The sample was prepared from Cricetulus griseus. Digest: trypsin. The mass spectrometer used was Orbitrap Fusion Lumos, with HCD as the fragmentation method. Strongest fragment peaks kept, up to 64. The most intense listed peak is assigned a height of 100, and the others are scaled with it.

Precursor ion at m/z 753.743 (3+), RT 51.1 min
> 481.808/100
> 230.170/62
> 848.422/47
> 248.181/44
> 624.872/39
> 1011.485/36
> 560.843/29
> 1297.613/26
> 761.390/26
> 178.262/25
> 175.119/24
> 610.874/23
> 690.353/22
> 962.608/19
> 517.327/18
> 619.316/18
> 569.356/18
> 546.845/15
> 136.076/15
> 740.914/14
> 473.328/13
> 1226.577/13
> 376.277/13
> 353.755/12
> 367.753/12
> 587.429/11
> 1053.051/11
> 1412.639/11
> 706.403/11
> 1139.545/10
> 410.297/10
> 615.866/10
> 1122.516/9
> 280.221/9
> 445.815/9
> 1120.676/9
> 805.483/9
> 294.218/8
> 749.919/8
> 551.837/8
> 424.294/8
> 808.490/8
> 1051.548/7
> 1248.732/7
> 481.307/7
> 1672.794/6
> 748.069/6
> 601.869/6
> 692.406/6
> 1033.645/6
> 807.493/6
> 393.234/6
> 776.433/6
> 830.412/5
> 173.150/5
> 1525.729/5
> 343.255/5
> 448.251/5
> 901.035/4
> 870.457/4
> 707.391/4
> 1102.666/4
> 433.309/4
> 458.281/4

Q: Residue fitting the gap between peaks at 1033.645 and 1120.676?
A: Peak-to-peak difference 87.031; matches serine (S), residue mass 87.032.

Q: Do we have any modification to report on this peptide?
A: Yes, record a TMT 6/10/11-plex tag on the N-terminus and a TMT 6/10/11-plex tag on K1.

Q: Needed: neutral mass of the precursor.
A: 2258.207 Da, from (m/z − 1.00728) × 3.

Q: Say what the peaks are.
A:
- y1 +R, 175.119
- y4 +SSV, 448.251
- y6 +GN, 619.316
- y7 +A, 690.353
- y8 +A, 761.390
- y9 +S, 848.422
- y10 +Y, 1011.485
- y11 +Q, 1139.545
- y12 +S, 1226.577
- y13 +A, 1297.613
- y14 +D, 1412.639
- y15 +L, 1525.729
- y16 +F, 1672.794
- b1 +[+229.1629]-K[+229.1629], 587.429
- b1++, 294.218
- b2++ +F, 367.753
- b3++ +L, 424.294
- b4 +D, 962.608
- b4++, 481.808
- b5 +A, 1033.645
- b5++, 517.327
- b6 +S, 1120.676
- b6++, 560.843
- b7 +Q, 1248.732
- b7++, 624.872
- b8++ +Y, 706.403
- b9++ +S, 749.919
- y9-H2O, 830.412
- y11-NH3, 1122.516
- b6-H2O, 1102.666
- b6-H2O++, 551.837
- b7-H2O++, 615.866
- b9-H2O++, 740.914
- b10-H2O++, 776.433
- precursor-NH3+++, 748.069
- immonium Y, 136.076
- cleaved tag, 230.170

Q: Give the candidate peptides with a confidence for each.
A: [+229.1629]-K[+229.1629]FLDASQYSAAGNSSVR [99%]

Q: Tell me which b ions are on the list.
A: b1, b2, b3, b4, b5, b6, b7, b8 and b9.